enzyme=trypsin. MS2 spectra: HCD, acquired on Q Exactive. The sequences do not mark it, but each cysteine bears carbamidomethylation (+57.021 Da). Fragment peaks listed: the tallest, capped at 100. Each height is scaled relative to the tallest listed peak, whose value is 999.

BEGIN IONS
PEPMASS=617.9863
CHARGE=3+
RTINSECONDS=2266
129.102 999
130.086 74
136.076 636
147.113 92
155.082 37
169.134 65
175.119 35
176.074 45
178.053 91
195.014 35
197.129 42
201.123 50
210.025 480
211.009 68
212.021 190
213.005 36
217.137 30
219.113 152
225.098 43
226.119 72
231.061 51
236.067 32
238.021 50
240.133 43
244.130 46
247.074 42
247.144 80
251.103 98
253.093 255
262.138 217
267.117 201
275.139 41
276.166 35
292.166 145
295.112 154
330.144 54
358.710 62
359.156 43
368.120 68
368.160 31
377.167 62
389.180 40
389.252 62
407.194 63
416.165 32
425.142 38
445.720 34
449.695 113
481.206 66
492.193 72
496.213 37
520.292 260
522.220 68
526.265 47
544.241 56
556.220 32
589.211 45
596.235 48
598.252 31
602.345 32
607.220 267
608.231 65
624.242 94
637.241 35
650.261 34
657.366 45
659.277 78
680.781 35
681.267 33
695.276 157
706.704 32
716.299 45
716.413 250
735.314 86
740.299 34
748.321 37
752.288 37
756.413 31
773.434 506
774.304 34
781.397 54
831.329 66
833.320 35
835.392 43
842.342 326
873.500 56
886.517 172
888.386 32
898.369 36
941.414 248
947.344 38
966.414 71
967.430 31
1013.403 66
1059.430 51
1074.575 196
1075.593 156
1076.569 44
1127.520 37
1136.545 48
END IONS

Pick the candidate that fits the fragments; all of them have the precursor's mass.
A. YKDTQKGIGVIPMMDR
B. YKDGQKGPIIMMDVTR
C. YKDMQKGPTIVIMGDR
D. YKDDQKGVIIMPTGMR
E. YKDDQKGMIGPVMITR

Answer: E

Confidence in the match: almost certain
Labelled peaks: 136.08 [imm Y]; 175.12 [y1+]; 275.14 [b2-NH3+]; 276.17 [y2+]; 292.17 [b2+]; 358.71 [y6++]; 359.16 [internal-KDD]; 389.18 [b3-H2O+]; 389.25 [y3+]; 407.19 [b3+]; 520.29 [y4+]; 522.22 [b4+]; 716.41 [y6+]; 756.41 [y7-NH3+]; 773.43 [y7+]; 835.39 [b7+]; 886.52 [y8+]; 1074.58 [y10+]; 1136.55 [b10+]
Likely also present: YMVFACSDSR, charge 2, m/z 618.26; its peaks: 295.11 [b2+]; 624.24 [y5+]; 695.28 [y6+]; 842.34 [y7+]; 941.41 [y8+]